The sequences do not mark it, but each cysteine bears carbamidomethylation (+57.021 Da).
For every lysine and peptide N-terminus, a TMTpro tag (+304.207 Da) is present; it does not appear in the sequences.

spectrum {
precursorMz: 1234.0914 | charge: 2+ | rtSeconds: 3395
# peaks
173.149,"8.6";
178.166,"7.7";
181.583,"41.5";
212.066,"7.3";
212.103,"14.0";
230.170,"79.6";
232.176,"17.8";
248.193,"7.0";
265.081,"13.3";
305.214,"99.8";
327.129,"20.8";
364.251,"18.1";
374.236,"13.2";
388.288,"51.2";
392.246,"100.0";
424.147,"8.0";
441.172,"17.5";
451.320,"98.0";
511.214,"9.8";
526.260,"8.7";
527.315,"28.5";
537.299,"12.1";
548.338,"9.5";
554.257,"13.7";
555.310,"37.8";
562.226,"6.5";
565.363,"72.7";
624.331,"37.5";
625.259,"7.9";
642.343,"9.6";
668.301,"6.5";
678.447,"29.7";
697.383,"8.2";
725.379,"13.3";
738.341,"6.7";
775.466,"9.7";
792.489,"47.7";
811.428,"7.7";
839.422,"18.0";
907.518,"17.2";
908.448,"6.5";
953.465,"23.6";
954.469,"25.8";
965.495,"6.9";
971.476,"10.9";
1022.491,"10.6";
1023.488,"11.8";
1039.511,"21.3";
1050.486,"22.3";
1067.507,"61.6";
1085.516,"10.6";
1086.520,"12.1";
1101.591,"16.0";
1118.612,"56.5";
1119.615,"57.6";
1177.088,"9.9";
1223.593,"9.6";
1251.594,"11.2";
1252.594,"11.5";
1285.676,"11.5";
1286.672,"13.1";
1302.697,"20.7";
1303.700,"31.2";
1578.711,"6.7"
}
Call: SYST(ph)NNNPSPNDNLNK - 80% or SYS(ph)TNNNPSPNDNLNK - 15%
These differ only in where the modification sits.
Neutral mass: 2466.168 Da
Peak identities under the best match: 212.103 int. NP, 305.214 tag ion, 327.129 int. PND, 364.251 a1, 392.246 b1, 441.172 int. PNDN, 451.320 y1, 511.214 int. PSPND, 527.315 a2, 537.299 b2-H2O, 548.338 y2-NH3, 554.257 int. PNDNL, 555.310 b2, 565.363 y2, 624.331 b3-H2O, 625.259 int. PSPNDN, 642.343 b3, 668.301 int. PNDNLN, 678.447 y3, 725.379 b4-H3PO4, 775.466 y4-NH3, 792.489 y4, 839.422 b5-H3PO4, 907.518 y5, 953.465 b6-H3PO4, 954.469 b6-H3PO4 iso1, 1067.507 b7-H3PO4, 1101.591 y7-NH3, 1118.612 y7, 1119.615 y7 iso1, 1251.594 b9-H3PO4, 1252.594 b9-H3PO4 iso1, 1285.676 y9-NH3, 1286.672 y9-NH3 iso1, 1302.697 y9, 1303.700 y9 iso1

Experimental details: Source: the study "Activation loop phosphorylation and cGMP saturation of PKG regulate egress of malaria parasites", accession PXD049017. Taxon: Plasmodium falciparum 3D7. The sample: strain: 3D7; material: schizonts; treatment: compound 2 for 2 h then washout for 15 min; extract: phosphopeptides (SMOAC TiO2 and Fe-NTA), high pH reversed-phase fraction; tmt mix: PKG-GFP control, pkg T695A and pkg T695E lines (rapamycin treated), 3 biological x 2 technical replicates; fraction: 4. Digestion of the proteins employed trypsin. Spectra from Orbitrap Eclipse, fragmentation method HCD.